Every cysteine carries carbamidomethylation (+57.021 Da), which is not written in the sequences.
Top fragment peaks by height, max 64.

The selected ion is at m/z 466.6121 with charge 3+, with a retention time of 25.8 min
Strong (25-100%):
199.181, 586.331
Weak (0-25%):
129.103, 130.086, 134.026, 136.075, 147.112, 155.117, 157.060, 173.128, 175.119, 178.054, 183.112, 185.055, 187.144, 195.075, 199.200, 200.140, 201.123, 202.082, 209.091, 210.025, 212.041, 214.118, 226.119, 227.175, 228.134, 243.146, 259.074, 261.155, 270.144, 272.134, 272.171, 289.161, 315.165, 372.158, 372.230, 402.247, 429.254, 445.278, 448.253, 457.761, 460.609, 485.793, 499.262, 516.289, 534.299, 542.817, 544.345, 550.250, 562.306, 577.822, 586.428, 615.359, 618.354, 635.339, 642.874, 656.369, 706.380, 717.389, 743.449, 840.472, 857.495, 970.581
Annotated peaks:
173.128: internal IS-CO
175.119: y1
183.112: internal IS-H2O
199.181: a2
200.140: internal NI-CO
201.123: internal IS
202.082: internal SN
214.118: internal VN
227.175: b2
228.134: internal NI
243.146: internal NK
272.134: y2-NH3
289.161: y2
315.165: internal ISN
372.230: y6²⁺
402.247: y3
429.254: y7²⁺
460.609: p-H2O³⁺
485.793: y8²⁺
499.262: y4-NH3
516.289: y4
534.299: y9-NH3²⁺
542.817: y9²⁺
577.822: y10-NH3²⁺
586.331: y10²⁺
615.359: y5
642.874: y11²⁺
743.449: y6
840.472: y7-NH3
857.495: y7
970.581: y8
Proposed sequence: LISNINKVNLNR [0.99]
PTMs: none
Monoisotopic mass: 1396.8150 Da
Precursor error: -0.4 ppm
Bond coverage: 11 of 11
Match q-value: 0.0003
Residues whose order the peaks leave open: none

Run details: The sample is from Dictyostelium discoideum. Conditions of this sample: strain: AX3; genotype: wild type; treatment: immunoprecipitation with anti-O-Ser-fucose antibody; extract: anti-FOS immunoprecipitate. Digestion was done with trypsin. Instrument: Q Exactive Plus; fragmentation: HCD.